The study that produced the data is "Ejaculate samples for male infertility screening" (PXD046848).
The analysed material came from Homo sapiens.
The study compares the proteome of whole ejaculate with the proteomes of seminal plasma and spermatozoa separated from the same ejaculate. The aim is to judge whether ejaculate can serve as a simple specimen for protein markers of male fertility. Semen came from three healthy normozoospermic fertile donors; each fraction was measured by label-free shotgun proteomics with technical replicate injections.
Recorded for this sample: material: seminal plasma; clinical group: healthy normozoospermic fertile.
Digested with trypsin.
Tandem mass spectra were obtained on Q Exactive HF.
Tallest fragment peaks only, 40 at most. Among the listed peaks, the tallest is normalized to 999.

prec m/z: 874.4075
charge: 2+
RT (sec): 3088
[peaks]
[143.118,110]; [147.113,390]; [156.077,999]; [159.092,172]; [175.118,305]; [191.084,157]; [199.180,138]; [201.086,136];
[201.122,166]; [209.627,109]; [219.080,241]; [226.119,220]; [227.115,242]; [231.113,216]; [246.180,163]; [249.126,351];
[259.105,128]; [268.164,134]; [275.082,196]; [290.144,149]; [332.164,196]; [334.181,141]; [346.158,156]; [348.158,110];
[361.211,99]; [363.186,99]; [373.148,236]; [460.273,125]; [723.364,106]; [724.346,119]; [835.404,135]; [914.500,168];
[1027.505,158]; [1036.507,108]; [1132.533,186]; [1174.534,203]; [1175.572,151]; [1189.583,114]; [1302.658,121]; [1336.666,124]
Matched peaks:
- 147.113: y1
- 460.273: y4
- 1174.534: y10
- 219.080: b2
- 332.164: b3
- 268.164: b3-CH4SO
- 191.084: a2
Ranked matches: {"M(ox)ALNQFSDMSFAEIK": "highly likely"}
Molecular formula: C76H118N18O25S2
Calculated monoisotopic mass: 1746.7957 Da
Precursor error: +2.7 ppm
Bond coverage: 5 of 14
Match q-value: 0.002
From protein: Pro-cathepsin H (CTSH, P09668)
Organism: Homo sapiens
Residues the ladder does not order: M1-A2, N4-Q5, F6-F11, A12-I14